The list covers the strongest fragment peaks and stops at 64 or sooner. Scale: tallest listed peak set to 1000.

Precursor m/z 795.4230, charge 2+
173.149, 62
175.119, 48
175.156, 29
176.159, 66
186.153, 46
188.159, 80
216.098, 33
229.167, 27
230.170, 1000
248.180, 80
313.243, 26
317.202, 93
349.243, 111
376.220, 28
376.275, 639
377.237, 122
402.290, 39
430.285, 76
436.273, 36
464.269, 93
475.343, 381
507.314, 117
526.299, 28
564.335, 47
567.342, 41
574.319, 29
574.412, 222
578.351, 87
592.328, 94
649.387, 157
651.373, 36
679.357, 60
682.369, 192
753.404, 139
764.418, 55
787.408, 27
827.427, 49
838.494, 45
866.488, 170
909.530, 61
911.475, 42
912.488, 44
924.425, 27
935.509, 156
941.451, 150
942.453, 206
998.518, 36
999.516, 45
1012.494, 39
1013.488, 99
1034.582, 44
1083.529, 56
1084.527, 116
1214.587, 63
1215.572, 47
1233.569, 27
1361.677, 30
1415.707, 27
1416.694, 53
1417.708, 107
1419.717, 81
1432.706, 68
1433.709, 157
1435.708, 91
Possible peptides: {"[+229.1629]-FSQSFDAAMK[+229.1629]": "very strong"}
Mods: a TMT 6/10/11-plex tag on the N-terminus and a TMT 6/10/11-plex tag on K10 | Molecular formula: C66[13C]8H114N14[15N]2O20S | Monoisotopic mass: 1588.8325 Da | Backbone bonds with an ion: 9 of 9 | Measured neutral mass: 1588.831 Da | Peptide ends: one end was not made by the enzyme
Peak identities: 230.170 is intact tag; 349.243 is a1; 376.275 is y1; 377.237 is b1; 436.273 is a2; 464.269 is b2; 507.314 is y2; 564.335 is a3; 574.319 is b3-H2O; 578.351 is y3; 592.328 is b3; 649.387 is y4; 679.357 is b4; 764.418 is y5; 911.475 is y6; 924.425 is b6-NH3; 941.451 is b6; 998.518 is y7; 1012.494 is b7; 1083.529 is b8

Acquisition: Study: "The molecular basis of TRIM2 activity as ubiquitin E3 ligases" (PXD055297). The study's record names Homo sapiens and Mus musculus. Sample details: method: TMT isobaric labelling, high pH reversed-phase fractionation, nanoLC-MS/MS DDA; fraction: fraction 3. The protease used was trypsin. Fragmentation method: HCD.